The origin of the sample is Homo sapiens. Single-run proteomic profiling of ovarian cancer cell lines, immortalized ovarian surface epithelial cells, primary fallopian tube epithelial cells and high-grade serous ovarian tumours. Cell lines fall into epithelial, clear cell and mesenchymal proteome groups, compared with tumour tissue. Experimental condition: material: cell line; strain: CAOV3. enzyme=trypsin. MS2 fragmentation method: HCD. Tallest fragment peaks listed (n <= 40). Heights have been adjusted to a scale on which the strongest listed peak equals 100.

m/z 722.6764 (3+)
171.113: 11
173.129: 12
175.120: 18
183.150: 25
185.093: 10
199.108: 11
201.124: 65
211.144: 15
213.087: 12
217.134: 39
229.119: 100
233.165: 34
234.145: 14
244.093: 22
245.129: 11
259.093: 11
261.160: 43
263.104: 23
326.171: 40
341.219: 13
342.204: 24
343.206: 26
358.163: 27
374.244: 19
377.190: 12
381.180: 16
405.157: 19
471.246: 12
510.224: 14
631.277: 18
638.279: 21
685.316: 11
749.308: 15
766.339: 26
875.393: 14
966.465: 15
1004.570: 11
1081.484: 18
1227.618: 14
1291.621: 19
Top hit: VEELC(cam)PFPLDSLQQEM(ox)SK
Chance of being right: 0.99
Formula: C93H148N22O33S2
Monoisotopic mass: 2165.0021 Da
Share of listed intensity explained: 65%
Source protein: 2-oxoadipate dehydrogenase complex component E1 (DHTKD1, Q96HY7)
Protein positions: 835-852
Species: Homo sapiens
Measured neutral mass: 2165.007 Da
What each peak is:
171.113: 11 ?
173.129: 12 ?
175.120: 18 ?
183.150: 25 PL-CO internal
185.093: 10 ?
199.108: 11 ?
201.124: 65 a2
211.144: 15 PL internal
213.087: 12 ?
217.134: 39 PF-CO internal
229.119: 100 b2
233.165: 34 ?
234.145: 14 y2
244.093: 22 ?
245.129: 11 PF internal
259.093: 11 EE internal
261.160: 43 ?
263.104: 23 ?
326.171: 40 PLD internal
341.219: 13 ?
342.204: 24 ?
343.206: 26 ?
358.163: 27 b3
374.244: 19 ?
377.190: 12 ?
381.180: 16 y3
405.157: 19 C(cam)PF internal
471.246: 12 b4
510.224: 14 y4
631.277: 18 b5
638.279: 21 y5
685.316: 11 ?
749.308: 15 y6-NH3
766.339: 26 y6
875.393: 14 b7
966.465: 15 y8
1004.570: 11 ?
1081.484: 18 y9
1227.618: 14 y11-CH4SO
1291.621: 19 y11